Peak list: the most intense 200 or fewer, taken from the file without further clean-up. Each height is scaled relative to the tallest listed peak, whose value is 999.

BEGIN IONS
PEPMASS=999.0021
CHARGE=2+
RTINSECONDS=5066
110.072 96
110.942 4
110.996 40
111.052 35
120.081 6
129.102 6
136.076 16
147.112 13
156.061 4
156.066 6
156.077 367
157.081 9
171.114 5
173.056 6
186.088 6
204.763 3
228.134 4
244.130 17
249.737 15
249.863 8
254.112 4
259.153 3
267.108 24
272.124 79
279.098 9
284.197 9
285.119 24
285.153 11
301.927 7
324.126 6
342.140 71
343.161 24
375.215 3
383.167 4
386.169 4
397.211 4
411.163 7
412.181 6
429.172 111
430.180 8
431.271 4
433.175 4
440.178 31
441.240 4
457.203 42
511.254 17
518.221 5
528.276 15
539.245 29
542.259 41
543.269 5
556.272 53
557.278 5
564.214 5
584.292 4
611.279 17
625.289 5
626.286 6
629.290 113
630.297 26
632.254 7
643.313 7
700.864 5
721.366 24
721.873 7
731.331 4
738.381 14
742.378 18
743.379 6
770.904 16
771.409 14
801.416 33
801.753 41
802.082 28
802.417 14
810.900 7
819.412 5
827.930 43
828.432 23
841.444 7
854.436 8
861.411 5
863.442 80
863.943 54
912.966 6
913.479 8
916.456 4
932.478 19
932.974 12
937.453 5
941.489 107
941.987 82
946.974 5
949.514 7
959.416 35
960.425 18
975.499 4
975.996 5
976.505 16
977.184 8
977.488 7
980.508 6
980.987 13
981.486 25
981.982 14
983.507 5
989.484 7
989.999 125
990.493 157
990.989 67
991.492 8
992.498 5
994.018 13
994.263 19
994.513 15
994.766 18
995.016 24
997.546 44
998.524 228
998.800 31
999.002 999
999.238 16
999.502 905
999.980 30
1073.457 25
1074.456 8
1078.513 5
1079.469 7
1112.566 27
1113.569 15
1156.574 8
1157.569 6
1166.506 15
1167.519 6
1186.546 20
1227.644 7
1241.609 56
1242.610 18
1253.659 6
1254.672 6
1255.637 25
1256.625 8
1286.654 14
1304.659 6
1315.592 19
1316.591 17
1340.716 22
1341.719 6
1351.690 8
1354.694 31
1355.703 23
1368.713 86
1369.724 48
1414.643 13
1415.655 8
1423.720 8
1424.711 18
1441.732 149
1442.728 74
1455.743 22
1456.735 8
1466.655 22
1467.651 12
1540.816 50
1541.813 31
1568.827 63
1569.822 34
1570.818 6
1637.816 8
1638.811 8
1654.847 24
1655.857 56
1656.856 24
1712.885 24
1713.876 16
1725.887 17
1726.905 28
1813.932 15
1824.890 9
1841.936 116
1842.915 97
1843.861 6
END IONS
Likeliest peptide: DGVANVSIEDRVISLSGEH
Reliability: very strong, 99%
Modifications: none; Formula: C83H137N25O32; Theoretical neutral mass: 1995.9861 Da; Explained intensity: 79%; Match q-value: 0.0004; Protein match: Superoxide dismutase [Cu-Zn] (Sod1, P08228); Position in protein: 93-111; Taxon: Mus musculus
Fragment assignments:
156.077  y1
285.119  y2
342.140  y3
429.172  y4
542.259  y5
629.290  y6
742.378  y7
841.444  y8
1112.566  y10
1241.609  y11
1354.694  y12
1441.732  y13
721.366  y13^2
1540.816  y14
770.904  y14^2
1654.847  y15
827.930  y15^2
1725.887  y16
863.442  y16^2
912.966  y17^2
941.489  y18^2
173.056  b2
272.124  b3
343.161  b4
457.203  b5
556.272  b6
643.313  b7
1156.574  b11
1255.637  b12
1368.713  b13
1455.743  b14
1568.827  b15
1655.857  b16
1712.885  b17
1841.936  b18
267.108  y2-H2O
324.126  y3-H2O
411.163  y4-H2O
611.279  y6-H2O
980.508  y9-NH3
1423.720  y13-H2O
1424.711  y13-NH3
1637.816  y15-NH3
819.412  y15-NH3^2
854.436  y16-H2O^2
932.478  y18-H2O^2
254.112  b3-H2O
440.178  b5-NH3
539.245  b6-NH3
625.289  b7-H2O
626.286  b7-NH3
738.381  b8-H2O
1351.690  b13-NH3
1824.890  b18-NH3
244.130  a3
528.276  a6
1340.716  a13
1813.932  a18
989.999  p-H2O^2
999.002  p^2
171.114  internal VA
186.088  internal AN
228.134  internal GVA
110.072  imm(H)
157.081  y1 M+1
430.180  y4 M+1
557.278  b6 M+1
630.297  y6 M+1
721.873  y13^2 M+1
743.379  y7 M+1
771.409  y14^2 M+1
828.432  y15^2 M+1
863.943  y16^2 M+1
932.974  y18-H2O^2 M+1
941.987  y18^2 M+1
990.493  p-H2O^2 M+1
990.989  p-H2O^2 M+2
991.492  p-H2O^2 M+3
999.502  p^2 M+1
1113.569  y10 M+1
1157.569  b11 M+1
1242.610  y11 M+1
1341.719  a13 M+1
1355.703  y12 M+1
1369.724  b13 M+1
1442.728  y13 M+1
1456.735  b14 M+1
1541.813  y14 M+1
1569.822  b15 M+1
1570.818  b15 M+2
1638.811  y15-NH3 M+1
1656.856  b16 M+1
1713.876  b17 M+1

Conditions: The sample is from Mus musculus. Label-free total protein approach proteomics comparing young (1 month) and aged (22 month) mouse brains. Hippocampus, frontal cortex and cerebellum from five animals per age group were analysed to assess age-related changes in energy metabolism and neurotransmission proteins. Recorded for this sample: strain: C57BL/10J; extract: SDS lysate, MED FASP LysC and trypsin digest. For digestion, trypsin was used. MS2 spectra: HCD, acquired on Q Exactive HF.